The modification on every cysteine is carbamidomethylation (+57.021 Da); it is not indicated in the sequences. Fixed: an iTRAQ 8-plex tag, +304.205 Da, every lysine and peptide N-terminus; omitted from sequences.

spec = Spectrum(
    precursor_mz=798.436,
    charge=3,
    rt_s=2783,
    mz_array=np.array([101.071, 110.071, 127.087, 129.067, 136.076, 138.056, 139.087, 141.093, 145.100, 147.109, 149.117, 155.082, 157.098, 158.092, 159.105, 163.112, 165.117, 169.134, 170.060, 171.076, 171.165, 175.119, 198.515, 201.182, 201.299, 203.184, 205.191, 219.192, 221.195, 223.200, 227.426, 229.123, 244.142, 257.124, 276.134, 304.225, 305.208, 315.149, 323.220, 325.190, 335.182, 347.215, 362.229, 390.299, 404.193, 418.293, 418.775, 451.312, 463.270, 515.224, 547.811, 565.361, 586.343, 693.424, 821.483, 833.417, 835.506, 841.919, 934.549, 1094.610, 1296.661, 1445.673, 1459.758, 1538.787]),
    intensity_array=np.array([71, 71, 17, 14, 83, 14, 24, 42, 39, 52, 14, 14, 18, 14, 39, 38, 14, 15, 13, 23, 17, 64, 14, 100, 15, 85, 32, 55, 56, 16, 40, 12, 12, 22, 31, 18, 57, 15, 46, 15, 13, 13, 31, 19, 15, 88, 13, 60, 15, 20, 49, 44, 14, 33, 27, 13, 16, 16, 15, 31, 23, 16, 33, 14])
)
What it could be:
- LFQQIYSDGSDEVKR, 99%
Chemical formula: C92[13C]14H169N27[15N]2O33 | Share of listed intensity explained: 31% | Backbone bonds with an ion: 8 of 14
Peaks accounted for:
y1: 175.119
y7: 1094.610
y7++: 547.811
y9: 1296.661
y10: 1459.758
b1: 418.293
b2: 565.361
b3: 693.424
b4: 821.483
b5: 934.549
y1-NH3: 158.092
a1: 390.299
int(FQQ): 404.193
immonium Q: 101.071
immonium Y: 136.076

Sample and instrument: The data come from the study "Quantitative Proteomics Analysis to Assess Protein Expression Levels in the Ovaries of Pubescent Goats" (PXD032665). Sample from Capra hircus. Conditions of this sample: strain: Anhui white goat; material: ovary; itraq mix: prepubertal and pubertal ovaries. The protease here was trypsin. The peptides were measured on Q Exactive HF.